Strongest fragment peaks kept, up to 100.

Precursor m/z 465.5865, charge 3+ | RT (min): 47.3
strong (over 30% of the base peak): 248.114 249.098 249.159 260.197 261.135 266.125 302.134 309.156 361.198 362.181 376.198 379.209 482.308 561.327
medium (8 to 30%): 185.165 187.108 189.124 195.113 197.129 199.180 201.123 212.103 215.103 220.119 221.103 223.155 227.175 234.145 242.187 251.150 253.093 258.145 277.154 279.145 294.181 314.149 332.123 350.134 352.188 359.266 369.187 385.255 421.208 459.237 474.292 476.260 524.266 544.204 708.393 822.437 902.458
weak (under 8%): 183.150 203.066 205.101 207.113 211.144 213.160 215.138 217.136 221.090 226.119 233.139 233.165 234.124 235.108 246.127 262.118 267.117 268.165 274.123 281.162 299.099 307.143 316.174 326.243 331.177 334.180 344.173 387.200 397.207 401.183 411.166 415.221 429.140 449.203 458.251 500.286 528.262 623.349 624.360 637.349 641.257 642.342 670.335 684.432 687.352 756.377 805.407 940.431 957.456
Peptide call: QHLPPNFSDVLK (99%)
PTMs: none | Theoretical neutral mass: 1393.7354 Da | Error: +1.6 ppm | Species: Leishmania mexicana | Observed mass: 1393.738 Da | Residues the ladder does not order: Q1-H2, L11-K12
Labelled peaks:
mz,ion
379.209,b3
249.098,b2-NH3
266.125,b2
260.197,y2
561.327,y5
309.156,int(PPN)
361.198,b3-H2O
362.181,b3-NH3
248.114,b2-H2O
302.134,int(SDV)
708.393,y6
350.134,int(FSD)
474.292,y4
359.266,y3
476.260,b4
459.237,b4-NH3
332.123,int(FSD-H2O)
242.187,y2-H2O
902.458,y8-NH3
822.437,y7
805.407,y7-NH3
415.221,int(SDVL)
281.162,y5^2
449.203,int(FSDV)
687.352,b6
670.335,b6-NH3
458.251,b4-H2O

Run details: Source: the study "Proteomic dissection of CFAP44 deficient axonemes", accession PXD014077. In terms of species, the sample is from Leishmania mexicana MHOM/GT/2001/U1103. The protease used was trypsin. Measured on Q Exactive (HCD).